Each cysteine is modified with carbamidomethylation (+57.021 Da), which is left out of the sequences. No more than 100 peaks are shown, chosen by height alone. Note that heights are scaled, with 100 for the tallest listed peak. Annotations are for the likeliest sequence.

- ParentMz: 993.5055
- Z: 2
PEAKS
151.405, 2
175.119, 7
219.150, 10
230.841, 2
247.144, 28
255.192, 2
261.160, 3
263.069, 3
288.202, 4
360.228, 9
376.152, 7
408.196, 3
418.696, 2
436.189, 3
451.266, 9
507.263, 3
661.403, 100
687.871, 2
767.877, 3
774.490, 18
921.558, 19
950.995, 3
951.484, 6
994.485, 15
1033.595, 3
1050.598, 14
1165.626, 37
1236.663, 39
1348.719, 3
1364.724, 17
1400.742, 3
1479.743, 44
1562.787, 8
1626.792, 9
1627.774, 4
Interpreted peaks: y1 175.119; a2 219.150; b2 247.144; internal-FI 261.160; internal-M[Oxidation]D 263.069; y2 288.202; b3 360.228; internal-IM[Oxidation]D 376.152; internal-FIM[Oxidation] 408.196; y3 451.266; b4 507.263; y5 661.403; y6 774.490; y7 921.558; y8 1050.598; y9 1165.626; y10 1236.663; y11 1364.724; y12 1479.743; y13-CH4SO 1562.787; y13 1626.792; y13+i 1627.774
Proposed peptide: VFIM[Oxidation]DQADEFLPLYLR (0.99)
Matched intensity: 89%
Bonds covered: 13 of 15
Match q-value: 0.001
Protein: Chaperone protein HtpG (htpG, Q9I3C5)
Position in protein: 310-325
Residues whose order the peaks leave open: V1-F2, P12-L13

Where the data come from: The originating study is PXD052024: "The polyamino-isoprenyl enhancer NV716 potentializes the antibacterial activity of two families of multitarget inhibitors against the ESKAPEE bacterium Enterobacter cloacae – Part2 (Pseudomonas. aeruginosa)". The sample derives from Pseudomonas aeruginosa BWHPSA046. Protease used: trypsin. Acquired on Q Exactive Plus. The peak lists were processed by MaxQuant, which moves fragments of known charge to their 1+ m/z.